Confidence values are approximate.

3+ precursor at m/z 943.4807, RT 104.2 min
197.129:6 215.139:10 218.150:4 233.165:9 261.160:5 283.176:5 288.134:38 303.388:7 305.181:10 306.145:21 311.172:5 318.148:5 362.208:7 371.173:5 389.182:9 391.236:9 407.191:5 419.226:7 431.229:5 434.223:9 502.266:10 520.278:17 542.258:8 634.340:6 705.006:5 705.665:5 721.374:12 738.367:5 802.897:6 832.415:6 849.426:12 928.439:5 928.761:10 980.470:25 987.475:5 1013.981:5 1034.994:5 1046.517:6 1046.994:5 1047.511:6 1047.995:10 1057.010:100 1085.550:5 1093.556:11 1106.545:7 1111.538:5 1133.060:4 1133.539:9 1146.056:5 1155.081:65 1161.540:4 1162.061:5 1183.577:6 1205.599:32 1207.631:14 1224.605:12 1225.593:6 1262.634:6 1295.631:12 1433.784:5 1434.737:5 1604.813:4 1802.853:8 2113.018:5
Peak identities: none made
Candidate: unidentified
Precursor neutral mass: 2827.420 Da

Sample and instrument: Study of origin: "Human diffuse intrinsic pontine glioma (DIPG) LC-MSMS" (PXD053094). Sample source (organism): Homo sapiens. The sample: material: anti-Flag immunoprecipitate from whole-cell lysate; extract: Flag affinity pull-down, SDS-PAGE gel bands. The digestion used trypsin. Spectra were acquired by HCD fragmentation; the instrument was Q Exactive HF.